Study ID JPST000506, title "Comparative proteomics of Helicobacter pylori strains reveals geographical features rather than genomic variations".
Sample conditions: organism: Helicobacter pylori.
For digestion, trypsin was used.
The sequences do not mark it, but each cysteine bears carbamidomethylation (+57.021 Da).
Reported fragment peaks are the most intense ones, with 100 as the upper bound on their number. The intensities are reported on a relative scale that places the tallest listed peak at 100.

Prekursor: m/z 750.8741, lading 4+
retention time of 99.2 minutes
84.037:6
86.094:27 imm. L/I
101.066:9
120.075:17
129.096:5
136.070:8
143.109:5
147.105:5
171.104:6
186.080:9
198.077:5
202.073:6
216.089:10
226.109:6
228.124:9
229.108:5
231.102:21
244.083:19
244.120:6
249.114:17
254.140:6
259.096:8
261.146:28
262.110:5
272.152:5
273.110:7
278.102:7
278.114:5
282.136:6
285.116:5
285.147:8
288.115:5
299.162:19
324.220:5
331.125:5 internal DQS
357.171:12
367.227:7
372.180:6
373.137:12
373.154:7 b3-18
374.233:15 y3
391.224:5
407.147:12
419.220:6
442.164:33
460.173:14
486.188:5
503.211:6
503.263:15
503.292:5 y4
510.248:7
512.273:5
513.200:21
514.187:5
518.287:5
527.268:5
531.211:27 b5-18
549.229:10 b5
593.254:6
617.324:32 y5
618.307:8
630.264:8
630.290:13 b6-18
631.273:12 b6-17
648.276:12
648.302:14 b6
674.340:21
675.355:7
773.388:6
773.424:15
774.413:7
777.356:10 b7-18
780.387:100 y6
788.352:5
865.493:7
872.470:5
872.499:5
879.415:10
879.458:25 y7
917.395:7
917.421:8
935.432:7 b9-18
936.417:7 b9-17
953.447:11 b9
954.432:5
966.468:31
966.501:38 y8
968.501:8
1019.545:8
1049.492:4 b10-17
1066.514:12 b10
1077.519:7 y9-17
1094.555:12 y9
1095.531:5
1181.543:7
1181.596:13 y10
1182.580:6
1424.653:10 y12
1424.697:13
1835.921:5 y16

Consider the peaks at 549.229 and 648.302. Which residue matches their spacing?
Observed difference: 99.073. Matching residue: valine (V). Residue mass: 99.068.

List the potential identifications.
EFNSAVFTGLVQGIIDQSQSVYNELNK
Probability: 99%

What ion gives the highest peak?
Ion: y6. m/z: 780.387. Corresponds to the last 6 residues (YNELNK), charge 1+.